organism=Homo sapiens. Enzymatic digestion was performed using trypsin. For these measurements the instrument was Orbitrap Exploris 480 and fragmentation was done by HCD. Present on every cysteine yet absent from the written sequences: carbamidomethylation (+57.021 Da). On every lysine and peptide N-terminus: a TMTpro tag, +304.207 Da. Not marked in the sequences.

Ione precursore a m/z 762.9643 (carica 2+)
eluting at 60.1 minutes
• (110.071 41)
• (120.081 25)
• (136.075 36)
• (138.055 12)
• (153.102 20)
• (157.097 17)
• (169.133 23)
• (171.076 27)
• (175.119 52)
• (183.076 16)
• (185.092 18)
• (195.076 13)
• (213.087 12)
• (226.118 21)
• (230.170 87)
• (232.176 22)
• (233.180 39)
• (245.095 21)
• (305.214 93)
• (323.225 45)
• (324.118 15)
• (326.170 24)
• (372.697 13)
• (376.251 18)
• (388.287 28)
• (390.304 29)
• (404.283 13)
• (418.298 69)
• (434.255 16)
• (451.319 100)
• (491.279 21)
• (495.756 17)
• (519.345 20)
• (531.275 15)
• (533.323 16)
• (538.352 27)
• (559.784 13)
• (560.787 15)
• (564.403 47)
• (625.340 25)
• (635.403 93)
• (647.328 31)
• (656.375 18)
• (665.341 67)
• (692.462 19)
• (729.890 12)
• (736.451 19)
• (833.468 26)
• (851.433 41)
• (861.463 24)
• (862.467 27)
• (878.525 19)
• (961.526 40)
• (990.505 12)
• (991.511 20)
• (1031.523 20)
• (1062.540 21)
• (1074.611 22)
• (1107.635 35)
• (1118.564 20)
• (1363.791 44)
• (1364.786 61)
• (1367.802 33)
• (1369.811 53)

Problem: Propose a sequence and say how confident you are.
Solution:
1) ITQDAQLK (0.98)

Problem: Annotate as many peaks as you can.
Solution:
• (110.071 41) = ?
• (120.081 25) = ?
• (136.075 36) = ?
• (138.055 12) = ?
• (153.102 20) = ?
• (157.097 17) = ?
• (169.133 23) = ?
• (171.076 27) = ?
• (175.119 52) = ?
• (183.076 16) = ?
• (185.092 18) = ?
• (195.076 13) = ?
• (213.087 12) = ?
• (226.118 21) = ?
• (230.170 87) = ?
• (232.176 22) = ?
• (233.180 39) = ?
• (245.095 21) = ?
• (305.214 93) = cleaved tag
• (323.225 45) = ?
• (324.118 15) = ?
• (326.170 24) = ?
• (372.697 13) = ?
• (376.251 18) = ?
• (388.287 28) = ?
• (390.304 29) = a1
• (404.283 13) = ?
• (418.298 69) = b1
• (434.255 16) = ?
• (451.319 100) = y1
• (491.279 21) = ?
• (495.756 17) = ?
• (519.345 20) = b2
• (531.275 15) = ?
• (533.323 16) = ?
• (538.352 27) = ?
• (559.784 13) = ?
• (560.787 15) = ?
• (564.403 47) = y2
• (625.340 25) = ?
• (635.403 93) = ?
• (647.328 31) = ?
• (656.375 18) = ?
• (665.341 67) = ?
• (692.462 19) = y3
• (729.890 12) = ?
• (736.451 19) = ?
• (833.468 26) = b5
• (851.433 41) = ?
• (861.463 24) = ?
• (862.467 27) = ?
• (878.525 19) = y5
• (961.526 40) = b6
• (990.505 12) = ?
• (991.511 20) = ?
• (1031.523 20) = ?
• (1062.540 21) = ?
• (1074.611 22) = b7
• (1107.635 35) = y7
• (1118.564 20) = ?
• (1363.791 44) = ?
• (1364.786 61) = ?
• (1367.802 33) = ?
• (1369.811 53) = ?